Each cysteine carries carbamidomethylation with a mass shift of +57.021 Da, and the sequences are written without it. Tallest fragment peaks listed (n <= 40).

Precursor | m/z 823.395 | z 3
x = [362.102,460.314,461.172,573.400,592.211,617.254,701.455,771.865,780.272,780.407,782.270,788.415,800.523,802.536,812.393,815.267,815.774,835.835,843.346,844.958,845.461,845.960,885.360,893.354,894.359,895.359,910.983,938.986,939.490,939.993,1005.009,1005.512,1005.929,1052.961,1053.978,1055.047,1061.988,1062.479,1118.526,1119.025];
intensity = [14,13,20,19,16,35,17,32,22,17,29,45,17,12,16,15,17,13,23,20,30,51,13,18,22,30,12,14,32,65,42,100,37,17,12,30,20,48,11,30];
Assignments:
y4+	460.314
y5+	573.400
y6+	701.455
y7+	800.523
y14++	788.415
y15++	844.958
y17++	938.986
b3+	362.102
b4+	461.172
b5+	592.211
b7+	780.272
b8+	893.354
y15++ isotope	845.461
y15++ 2nd isotope	845.960
Leading candidate: DDMVMGMLSQTSENEVQILLSK (strong, 90%)
Modifications: none; Share of listed intensity explained: 30%; Cleavages seen: 9 of 21; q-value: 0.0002; Observed mass: 2467.163 Da

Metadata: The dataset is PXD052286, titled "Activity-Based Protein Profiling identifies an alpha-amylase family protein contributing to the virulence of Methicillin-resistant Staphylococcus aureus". organism=Staphylococcus aureus. Live cells labelled with biotinylated probes (2 µM) or DMSO, lysed in RIPA, streptavidin enrichment, on-bead trypsin digestion, C18 cleanup; nanoLC C18 60 min gradient, Orbitrap Exploris 480 DDA Top20; Proteome Discoverer 2.5. Sample conditions: strain: USA300 JE2; material: cells; medium: tryptic soy agar with 100 mM MgCl2; time: 24 h growth; extract: streptavidin enrichment of probe-labelled proteins. Proteins were proteolysed with trypsin. Fragmented by CID.